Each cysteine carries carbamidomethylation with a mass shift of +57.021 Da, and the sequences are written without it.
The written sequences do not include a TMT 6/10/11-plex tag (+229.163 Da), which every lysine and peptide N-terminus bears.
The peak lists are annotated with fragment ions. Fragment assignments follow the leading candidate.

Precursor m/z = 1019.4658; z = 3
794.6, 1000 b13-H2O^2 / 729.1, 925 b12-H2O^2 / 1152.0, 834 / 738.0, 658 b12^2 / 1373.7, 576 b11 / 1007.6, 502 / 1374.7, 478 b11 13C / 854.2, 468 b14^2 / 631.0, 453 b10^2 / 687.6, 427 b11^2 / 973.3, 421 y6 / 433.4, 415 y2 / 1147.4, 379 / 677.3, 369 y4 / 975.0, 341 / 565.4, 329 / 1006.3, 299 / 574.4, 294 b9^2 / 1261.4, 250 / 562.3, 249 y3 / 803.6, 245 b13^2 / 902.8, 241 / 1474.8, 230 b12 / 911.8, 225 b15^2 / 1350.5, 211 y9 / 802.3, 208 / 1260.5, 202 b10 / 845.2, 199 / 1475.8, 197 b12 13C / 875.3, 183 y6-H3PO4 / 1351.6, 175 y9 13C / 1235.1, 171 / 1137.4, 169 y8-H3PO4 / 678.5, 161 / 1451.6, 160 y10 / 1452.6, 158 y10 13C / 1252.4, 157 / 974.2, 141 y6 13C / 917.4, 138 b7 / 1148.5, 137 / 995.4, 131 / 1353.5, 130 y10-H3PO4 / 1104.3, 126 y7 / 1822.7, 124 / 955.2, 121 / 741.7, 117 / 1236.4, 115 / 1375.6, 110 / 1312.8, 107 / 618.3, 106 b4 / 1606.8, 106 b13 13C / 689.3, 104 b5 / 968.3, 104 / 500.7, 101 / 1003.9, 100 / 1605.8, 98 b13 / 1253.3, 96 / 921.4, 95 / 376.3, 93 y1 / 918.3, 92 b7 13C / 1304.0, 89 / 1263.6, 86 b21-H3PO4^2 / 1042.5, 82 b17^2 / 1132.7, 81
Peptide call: VSSDALDTELLTMTDMMS(ph)EDEGK
ID confidence: 99%
Runners-up: none close
Modified residues: phosphorylation on S18
Formula: C117[13C]8H209N26[15N]2O51PS3
Calculated monoisotopic mass: 3055.3730 Da
Bonds covered: 16 of 22
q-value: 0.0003
Protein: Zinc finger MYM-type protein 2 (ZMYM2, Q9UBW7)
Taxon: Homo sapiens
Order not fixed by the main ion series: V1-D4, L6-D7, T8-E9, S18-E19

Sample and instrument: The sample comes from Homo sapiens. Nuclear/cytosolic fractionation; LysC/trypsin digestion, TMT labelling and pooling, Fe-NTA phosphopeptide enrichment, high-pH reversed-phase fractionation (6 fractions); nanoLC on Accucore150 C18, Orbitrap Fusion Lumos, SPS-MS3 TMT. Experimental condition: strain: HEK293T; material: cells; extract: phosphopeptide enrichment (Fe-NTA); fraction: 4. Peptides were generated by digestion with trypsin. How were the spectra acquired? On Orbitrap Fusion Lumos, using CID. Expect fragment mass errors of up to 0.5 m/z.